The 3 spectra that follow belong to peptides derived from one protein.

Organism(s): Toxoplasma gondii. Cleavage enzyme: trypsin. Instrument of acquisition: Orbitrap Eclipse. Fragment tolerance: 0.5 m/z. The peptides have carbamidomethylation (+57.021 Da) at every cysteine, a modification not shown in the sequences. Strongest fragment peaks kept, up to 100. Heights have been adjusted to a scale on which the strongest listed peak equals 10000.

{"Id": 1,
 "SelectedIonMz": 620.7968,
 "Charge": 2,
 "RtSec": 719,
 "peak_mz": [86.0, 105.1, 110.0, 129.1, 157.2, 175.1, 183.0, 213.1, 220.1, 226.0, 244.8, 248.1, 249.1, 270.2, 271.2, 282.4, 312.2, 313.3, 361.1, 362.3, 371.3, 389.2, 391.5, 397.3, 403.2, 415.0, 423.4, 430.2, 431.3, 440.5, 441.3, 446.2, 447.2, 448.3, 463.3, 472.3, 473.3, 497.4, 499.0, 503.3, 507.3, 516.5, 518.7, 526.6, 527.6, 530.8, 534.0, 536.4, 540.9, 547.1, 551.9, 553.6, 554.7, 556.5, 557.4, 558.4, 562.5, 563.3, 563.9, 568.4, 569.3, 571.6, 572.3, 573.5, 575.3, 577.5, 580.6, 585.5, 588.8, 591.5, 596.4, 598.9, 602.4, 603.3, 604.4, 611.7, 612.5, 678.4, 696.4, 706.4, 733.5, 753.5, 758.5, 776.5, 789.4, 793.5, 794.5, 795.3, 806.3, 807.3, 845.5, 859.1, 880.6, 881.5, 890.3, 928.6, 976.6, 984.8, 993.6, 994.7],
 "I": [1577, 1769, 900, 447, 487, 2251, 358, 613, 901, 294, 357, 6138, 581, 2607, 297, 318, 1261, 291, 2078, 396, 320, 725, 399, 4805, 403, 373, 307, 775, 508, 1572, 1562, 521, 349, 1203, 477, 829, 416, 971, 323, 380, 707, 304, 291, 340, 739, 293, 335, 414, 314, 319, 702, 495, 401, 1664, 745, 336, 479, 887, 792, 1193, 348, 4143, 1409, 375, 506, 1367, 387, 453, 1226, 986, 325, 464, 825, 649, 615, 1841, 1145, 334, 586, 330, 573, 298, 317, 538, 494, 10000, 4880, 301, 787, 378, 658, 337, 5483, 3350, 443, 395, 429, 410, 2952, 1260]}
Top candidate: SCLSPQQQHR
Conf.: 99%
Runners-up: nothing close
Peak identities:
m/z 175.1: y1+
m/z 312.2: y2+
m/z 568.4: y4+
m/z 696.4: y5+
m/z 793.5: y6+
m/z 397.3: y6++
m/z 880.6: y7+
m/z 993.6: y8+
m/z 497.4: y8++
m/z 577.5: y9++
m/z 248.1: b2+
m/z 361.1: b3+
m/z 448.3: b4+
m/z 157.2: y1-H2O+
m/z 430.2: b4-H2O+
m/z 220.1: a2+
m/z 440.5: y3+ or y7++
m/z 611.7: prec-H2O++
m/z 86.0: immonium L/I
m/z 110.0: immonium H
m/z 362.3: b3+ M+1
m/z 569.3: y4+ M+1
m/z 794.5: y6+ M+1
m/z 881.5: y7+ M+1
m/z 994.7: y8+ M+1

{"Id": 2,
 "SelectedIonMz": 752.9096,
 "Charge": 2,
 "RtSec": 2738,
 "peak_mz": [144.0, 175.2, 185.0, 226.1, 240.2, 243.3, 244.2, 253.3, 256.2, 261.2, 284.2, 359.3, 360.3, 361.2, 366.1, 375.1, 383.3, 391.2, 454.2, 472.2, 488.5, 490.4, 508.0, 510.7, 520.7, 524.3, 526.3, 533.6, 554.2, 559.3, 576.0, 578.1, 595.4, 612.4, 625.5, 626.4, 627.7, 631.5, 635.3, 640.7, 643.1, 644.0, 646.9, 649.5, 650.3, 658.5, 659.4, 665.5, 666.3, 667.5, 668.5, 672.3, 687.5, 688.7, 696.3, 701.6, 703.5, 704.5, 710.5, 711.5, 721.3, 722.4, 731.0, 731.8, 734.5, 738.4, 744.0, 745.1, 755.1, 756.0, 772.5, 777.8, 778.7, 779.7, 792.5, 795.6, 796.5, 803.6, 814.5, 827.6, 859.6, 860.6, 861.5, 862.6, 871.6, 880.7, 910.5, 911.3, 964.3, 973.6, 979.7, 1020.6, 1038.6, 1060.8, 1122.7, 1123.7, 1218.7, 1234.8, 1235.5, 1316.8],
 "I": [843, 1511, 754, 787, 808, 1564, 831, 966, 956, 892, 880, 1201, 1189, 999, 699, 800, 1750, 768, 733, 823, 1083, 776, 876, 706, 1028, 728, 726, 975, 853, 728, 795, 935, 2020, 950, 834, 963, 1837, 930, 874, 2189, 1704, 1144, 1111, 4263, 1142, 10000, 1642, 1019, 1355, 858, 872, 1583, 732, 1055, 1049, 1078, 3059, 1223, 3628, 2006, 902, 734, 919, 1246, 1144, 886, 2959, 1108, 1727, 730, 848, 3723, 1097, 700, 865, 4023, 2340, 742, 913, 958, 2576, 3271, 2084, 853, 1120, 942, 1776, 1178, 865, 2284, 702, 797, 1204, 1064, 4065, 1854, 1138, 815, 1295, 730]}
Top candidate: LLRPDDAVVSTYR
Conf.: 99%
Runners-up: nothing close
Peak identities:
m/z 175.2: y1+
m/z 526.3: y4+
m/z 625.5: y5+
m/z 795.6: y7+
m/z 910.5: y8+
m/z 1122.7: y10+
m/z 383.3: b3+
m/z 595.4: b5+
m/z 710.5: b6+
m/z 391.2: b7++
m/z 880.7: b8+
m/z 979.7: b9+
m/z 490.4: b9++
m/z 687.5: y12-H2O++
m/z 744.0: prec-H2O++
m/z 711.5: b6+ M+1
m/z 796.5: y7+ M+1
m/z 911.3: y8+ M+1
m/z 1123.7: y10+ M+1

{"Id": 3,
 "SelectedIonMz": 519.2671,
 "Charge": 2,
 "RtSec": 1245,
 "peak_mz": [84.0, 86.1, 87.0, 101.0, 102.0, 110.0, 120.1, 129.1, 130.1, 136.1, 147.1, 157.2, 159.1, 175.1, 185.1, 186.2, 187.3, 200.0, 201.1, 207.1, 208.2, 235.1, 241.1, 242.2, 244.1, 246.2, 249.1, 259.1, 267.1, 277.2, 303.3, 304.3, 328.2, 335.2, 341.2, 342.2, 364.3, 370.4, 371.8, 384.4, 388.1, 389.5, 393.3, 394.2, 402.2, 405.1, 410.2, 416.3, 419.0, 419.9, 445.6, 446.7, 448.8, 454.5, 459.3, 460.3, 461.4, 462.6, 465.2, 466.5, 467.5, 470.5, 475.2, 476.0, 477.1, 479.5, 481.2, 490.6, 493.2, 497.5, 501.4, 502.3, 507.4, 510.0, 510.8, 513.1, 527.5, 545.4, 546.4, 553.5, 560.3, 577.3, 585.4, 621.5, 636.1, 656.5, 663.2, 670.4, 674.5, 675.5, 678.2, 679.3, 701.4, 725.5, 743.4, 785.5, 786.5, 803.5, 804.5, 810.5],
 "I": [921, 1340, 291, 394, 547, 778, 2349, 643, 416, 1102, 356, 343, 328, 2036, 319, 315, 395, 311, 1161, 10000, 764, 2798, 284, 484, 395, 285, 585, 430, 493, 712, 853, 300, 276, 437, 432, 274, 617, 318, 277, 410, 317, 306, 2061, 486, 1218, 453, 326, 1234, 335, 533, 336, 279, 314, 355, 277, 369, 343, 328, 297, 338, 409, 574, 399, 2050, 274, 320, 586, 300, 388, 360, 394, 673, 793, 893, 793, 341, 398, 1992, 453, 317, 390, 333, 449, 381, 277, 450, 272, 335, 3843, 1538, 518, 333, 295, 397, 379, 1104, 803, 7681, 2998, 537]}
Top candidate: SFEEELKR
Conf.: 99%
Runners-up: nothing close
Peak identities:
m/z 175.1: y1+
m/z 303.3: y2+
m/z 416.3: y3+
m/z 545.4: y4+
m/z 674.5: y5+
m/z 803.5: y6+
m/z 402.2: y6++
m/z 476.0: y7++
m/z 235.1: b2+
m/z 364.3: b3+
m/z 493.2: b4+
m/z 157.2: y1-H2O+
m/z 785.5: y6-H2O+
m/z 393.3: y6-H2O++
m/z 207.1: a2+
m/z 86.1: immonium L/I
m/z 120.1: immonium F
m/z 546.4: y4+ M+1
m/z 675.5: y5+ M+1
m/z 804.5: y6+ M+1

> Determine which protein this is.
Pyruvate dehydrogenase E1 component subunit alpha (PDHE1A, S8ENF7).

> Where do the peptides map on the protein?
SCLSPQQQHR (241-250), LLRPDDAVVSTYR (304-316), SFEEELKR (528-535).

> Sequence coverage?
The peptides cover 31 of the 635 residues, i.e. 5%.